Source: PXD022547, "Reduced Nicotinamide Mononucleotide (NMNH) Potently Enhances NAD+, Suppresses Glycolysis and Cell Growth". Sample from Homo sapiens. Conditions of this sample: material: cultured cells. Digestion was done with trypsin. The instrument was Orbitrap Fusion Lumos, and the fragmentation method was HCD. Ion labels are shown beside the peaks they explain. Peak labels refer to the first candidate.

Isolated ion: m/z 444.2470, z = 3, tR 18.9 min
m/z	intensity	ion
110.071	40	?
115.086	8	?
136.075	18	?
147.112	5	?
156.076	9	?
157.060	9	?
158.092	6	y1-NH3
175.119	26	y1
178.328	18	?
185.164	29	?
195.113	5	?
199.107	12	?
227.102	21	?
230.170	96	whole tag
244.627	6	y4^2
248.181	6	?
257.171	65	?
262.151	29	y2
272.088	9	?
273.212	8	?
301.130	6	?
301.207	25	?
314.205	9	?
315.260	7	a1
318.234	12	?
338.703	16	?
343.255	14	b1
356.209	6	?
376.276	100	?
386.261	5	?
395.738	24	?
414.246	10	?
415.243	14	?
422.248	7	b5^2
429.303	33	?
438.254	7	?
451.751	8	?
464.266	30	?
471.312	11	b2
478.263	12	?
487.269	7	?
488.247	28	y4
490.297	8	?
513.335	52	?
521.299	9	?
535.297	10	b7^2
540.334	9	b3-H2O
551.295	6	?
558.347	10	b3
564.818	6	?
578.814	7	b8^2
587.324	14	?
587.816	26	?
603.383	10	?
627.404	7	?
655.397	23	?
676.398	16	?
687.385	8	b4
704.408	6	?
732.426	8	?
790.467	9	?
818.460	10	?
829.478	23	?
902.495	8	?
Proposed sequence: (+229.16)-IQSERPESR (almost certain, 99%)
Modifications: a TMT 6/10/11-plex tag on the N-terminus
Chemical formula: C52[13C]4H96N17[15N]O19
Calculated monoisotopic mass: 1329.7204 Da
Precursor mass error: -0.9 ppm
Explained intensity: 25%
Bond coverage: 7 of 8
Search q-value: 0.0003
Protein: Inositol-pentakisphosphate 2-kinase (IPPK, Q9H8X2)
Location: 92-100
Protein's organism: Homo sapiens